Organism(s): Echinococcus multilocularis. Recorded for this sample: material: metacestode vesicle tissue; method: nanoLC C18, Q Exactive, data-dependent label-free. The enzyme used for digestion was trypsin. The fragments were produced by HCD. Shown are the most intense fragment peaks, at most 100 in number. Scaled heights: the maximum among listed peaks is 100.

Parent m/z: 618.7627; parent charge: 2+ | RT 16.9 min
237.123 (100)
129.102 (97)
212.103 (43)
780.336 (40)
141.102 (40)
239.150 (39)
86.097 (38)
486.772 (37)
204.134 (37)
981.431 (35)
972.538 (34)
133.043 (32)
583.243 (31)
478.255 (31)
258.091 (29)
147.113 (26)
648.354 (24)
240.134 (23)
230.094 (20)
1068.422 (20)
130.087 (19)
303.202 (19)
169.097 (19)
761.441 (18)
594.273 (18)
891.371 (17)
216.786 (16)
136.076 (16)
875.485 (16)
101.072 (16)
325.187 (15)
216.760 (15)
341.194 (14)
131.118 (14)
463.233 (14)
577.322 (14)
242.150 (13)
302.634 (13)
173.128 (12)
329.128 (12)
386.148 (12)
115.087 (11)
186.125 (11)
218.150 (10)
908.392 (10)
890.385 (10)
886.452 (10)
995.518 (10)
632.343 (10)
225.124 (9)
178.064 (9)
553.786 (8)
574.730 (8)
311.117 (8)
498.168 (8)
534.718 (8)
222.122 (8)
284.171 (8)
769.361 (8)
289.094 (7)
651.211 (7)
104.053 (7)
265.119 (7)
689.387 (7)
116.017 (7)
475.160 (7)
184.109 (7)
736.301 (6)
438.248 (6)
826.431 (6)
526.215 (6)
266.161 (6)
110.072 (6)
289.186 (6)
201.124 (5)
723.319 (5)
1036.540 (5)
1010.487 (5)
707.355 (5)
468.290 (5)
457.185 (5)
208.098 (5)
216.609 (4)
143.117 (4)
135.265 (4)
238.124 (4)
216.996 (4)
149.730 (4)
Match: APC(+57.02)QGEMC(+57.02)VGK
Probability: 0.99
Could also be: -
Modified residues: carbamidomethylation on C3 and carbamidomethylation on C8; Theoretical neutral mass: 1235.5097 Da; Mass error: +0.9 ppm; Matched intensity: 38%; Bonds covered: 10 of 10; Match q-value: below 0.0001; Protein match: Uncharacterized protein (EmuJ_000127000, A0A087VZ45); Protein's organism: Echinococcus multilocularis; Residues the ladder does not order: none
Peak assignments:
  129.102 y1-H2O
  780.336 y7
  141.102 a2
  204.134 y2
  133.043 imm(C(cam))
  583.243 y10++
  147.113 y1
  1068.422 y9
  130.087 y1-NH3
  303.202 y3
  169.097 b2
  594.273 y5
  891.371 y8-NH3
  101.072 imm(Q)
  463.233 y4
  329.128 b3
  386.148 int(PC(+57.02)Q)
  186.125 y2-H2O
  908.392 y8
  890.385 y8-H2O
  574.730 y10-NH3++
  311.117 b3-H2O
  534.718 y9++
  104.053 imm(M)
  475.160 int(C(+57.02)QGE)
  723.319 y6
  457.185 b4
Likely also present: TYPNLAVHGHK, charge 2, m/z 618.83; its peaks: b2 265.119, y2 284.171, y3 341.194, y4 478.255, y5 577.322, y6 648.354, y7 761.441, y8 875.485, y9 972.538